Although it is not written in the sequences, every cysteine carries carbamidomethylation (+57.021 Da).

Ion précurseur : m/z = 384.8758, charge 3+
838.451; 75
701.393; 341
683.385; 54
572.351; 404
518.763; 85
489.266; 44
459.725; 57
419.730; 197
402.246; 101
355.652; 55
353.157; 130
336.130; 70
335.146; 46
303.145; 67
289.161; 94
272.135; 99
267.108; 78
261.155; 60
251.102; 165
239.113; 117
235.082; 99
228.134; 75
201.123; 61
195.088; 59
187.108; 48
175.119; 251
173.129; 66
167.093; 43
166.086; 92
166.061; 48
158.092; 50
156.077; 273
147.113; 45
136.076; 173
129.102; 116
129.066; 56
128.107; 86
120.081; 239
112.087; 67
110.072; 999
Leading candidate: VTNHEGLINR
Probability: 0.99
Mods: none
Molecular formula: C48H81N17O16
Theoretical neutral mass: 1151.6047 Da
Precursor error: +0.7 ppm
Intensity explained: 64%
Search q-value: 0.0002
Species: Synechococcus elongatus
Measured neutral mass: 1151.606 Da
Order taken from the database: V1-T2, G6-L7
Interpreted peaks: y1 (175.119), y2 (289.161), y3 (402.246), y5 (572.351), y6 (701.393), y7 (838.451), y7(2+) (419.730), b2 (201.123), y1-NH3 (158.092), y2-NH3 (272.135), y6-H2O (683.385), y9-NH3(2+) (518.763), a2 (173.129), internal IN (228.134), internal HE-CO (239.113), internal HE (267.108), internal TNH-H2O (335.146), internal TNH (353.157), immonium H (110.072), immonium R-NH3 (112.087)

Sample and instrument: Sampled organism(s): Synechococcus elongatus PCC 7942 = FACHB-805. The sample: strain: PCC 7942; material: isolated thylakoid membranes; genotype: wild type; medium: BG11; treatment: growth light (40 µmol photons m-2 s-1); time: 14 days. The digest was prepared with trypsin. The mass spectrometer used for acquisition was Q Exactive.